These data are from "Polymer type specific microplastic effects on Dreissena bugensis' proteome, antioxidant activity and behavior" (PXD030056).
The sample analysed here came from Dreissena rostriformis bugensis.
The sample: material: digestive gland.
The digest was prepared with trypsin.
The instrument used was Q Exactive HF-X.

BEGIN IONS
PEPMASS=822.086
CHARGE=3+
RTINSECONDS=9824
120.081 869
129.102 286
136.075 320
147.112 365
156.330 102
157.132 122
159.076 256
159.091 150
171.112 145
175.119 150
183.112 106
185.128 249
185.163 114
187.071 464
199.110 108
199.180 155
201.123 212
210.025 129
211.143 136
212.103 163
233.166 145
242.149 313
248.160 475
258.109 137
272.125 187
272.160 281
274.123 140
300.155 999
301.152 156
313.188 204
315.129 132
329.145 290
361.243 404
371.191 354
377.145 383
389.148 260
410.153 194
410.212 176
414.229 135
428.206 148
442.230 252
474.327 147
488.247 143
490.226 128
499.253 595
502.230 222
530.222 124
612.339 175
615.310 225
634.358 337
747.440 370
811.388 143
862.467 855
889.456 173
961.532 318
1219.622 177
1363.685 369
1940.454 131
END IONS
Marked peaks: 147.112 (y1), 248.160 (y2), 361.243 (y3), 634.358 (y5), 747.440 (y6), 862.467 (y7), 961.532 (y8), 1219.622 (y11), 1363.685 (y13), 187.071 (b2), 300.155 (b3), 371.191 (b4), 442.230 (b5), 499.253 (b6), 612.339 (b7), 129.102 (y1-H2O), 159.076 (a2), 272.160 (a3), 157.132 (internal-AI-CO), 171.112 (internal-GI), 185.128 (internal-AI), 242.149 (internal-AGI), 274.123 (internal-C[Propionamide]V), 301.152 (internal-SNV), 313.188 (internal-IAAG), 329.145 (internal-NVD), 377.145 (internal-FND), 490.226 (internal-IFND), 502.230 (internal-VDLC[Propionamide]), 120.081 (F immonium)
Shortlist:
1. DAIAAGIFNDLGSGSNVDLC[Propionamide]VITK - moderate